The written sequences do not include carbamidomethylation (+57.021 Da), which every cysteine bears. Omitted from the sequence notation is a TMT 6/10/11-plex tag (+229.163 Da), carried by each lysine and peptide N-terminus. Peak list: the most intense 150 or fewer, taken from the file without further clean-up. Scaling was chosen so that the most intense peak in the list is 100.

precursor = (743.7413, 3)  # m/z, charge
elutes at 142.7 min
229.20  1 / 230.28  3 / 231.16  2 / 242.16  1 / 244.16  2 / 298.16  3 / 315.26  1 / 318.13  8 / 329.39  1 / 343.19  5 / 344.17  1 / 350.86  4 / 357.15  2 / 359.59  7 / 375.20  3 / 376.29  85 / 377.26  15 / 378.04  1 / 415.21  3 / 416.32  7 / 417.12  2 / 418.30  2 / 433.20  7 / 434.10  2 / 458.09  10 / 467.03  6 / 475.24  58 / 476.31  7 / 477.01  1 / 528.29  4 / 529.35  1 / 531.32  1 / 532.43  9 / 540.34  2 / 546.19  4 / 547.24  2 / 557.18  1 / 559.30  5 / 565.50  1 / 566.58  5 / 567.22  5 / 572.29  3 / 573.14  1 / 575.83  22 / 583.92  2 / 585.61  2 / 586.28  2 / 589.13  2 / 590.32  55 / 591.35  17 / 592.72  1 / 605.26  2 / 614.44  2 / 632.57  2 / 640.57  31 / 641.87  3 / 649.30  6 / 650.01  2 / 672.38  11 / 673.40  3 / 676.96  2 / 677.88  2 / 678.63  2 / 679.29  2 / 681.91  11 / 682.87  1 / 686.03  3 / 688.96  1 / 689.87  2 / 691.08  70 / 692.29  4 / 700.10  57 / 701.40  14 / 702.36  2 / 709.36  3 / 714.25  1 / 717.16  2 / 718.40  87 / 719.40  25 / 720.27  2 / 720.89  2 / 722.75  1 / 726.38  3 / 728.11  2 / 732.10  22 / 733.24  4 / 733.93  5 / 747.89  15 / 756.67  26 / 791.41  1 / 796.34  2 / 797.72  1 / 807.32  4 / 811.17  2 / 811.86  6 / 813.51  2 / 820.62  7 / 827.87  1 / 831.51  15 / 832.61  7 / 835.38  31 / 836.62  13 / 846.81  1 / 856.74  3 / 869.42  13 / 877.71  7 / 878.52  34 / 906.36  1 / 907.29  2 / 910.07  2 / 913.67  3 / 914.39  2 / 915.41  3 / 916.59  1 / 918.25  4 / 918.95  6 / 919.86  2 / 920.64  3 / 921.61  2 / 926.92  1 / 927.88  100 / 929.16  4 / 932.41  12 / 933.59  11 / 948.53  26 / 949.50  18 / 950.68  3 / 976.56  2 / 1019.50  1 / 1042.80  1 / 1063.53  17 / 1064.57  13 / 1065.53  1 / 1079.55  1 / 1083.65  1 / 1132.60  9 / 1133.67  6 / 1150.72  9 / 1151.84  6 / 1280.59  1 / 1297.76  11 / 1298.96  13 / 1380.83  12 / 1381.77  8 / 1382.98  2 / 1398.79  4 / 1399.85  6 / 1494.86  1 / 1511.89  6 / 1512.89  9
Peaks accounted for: 376.29 -> y(1), 475.24 -> y(2), 590.32 -> y(3), 718.40 -> y(4), 831.51 -> y(5), 932.41 -> y(6), 540.34 -> y(7)++, 559.30 -> b(3), 672.38 -> b(4), 835.38 -> b(5), 948.53 -> b(6), 1063.53 -> b(7), 532.43 -> b(7)++, 575.83 -> b(8)++, 1297.76 -> b(9), 649.30 -> b(9)++, 1398.79 -> b(10), 700.10 -> b(10)++, 1511.89 -> b(11), 756.67 -> b(11)++, 927.88 -> b(14)++, 701.40 -> y(4)-NH3, 1132.60 -> b(8)-H2O, 691.08 -> b(10)-H2O++, 747.89 -> b(11)-H2O++ or b(11)-NH3++, 869.42 -> b(13)-H2O++ or b(13)-NH3++, 377.26 -> y(1) 13C, 476.31 -> y(2) 13C, 591.35 -> y(3) 13C, 673.40 -> b(4) 13C, 702.36 -> y(4)-NH3 13C, 719.40 -> y(4) 13C, 832.61 -> y(5) 13C, 949.50 -> b(6) 13C, 1064.57 -> b(7) 13C, 1133.67 -> b(8)-H2O 13C
Putative peptide: VDDLYIDSFTIQDVK
Assignment confidence: 99%
Other possibilities: none
Theoretical neutral mass: 2228.1982 Da | Bonds covered: 12 of 14 | Taxon: Paratrimastix pyriformis | Precursor neutral mass: 2228.202 Da | Order not fixed by the main ion series: V1-D3

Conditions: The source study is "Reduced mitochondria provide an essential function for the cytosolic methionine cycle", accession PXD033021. Sample: Paratrimastix pyriformis. Sample details: material: cells; tmt channels: differential centrifugation subcellular fractions (LOPIT). Protease used: trypsin. Acquisition details: instrument Orbitrap Fusion, fragmentation CID. MS2 resolution: low (0.5 m/z tolerance).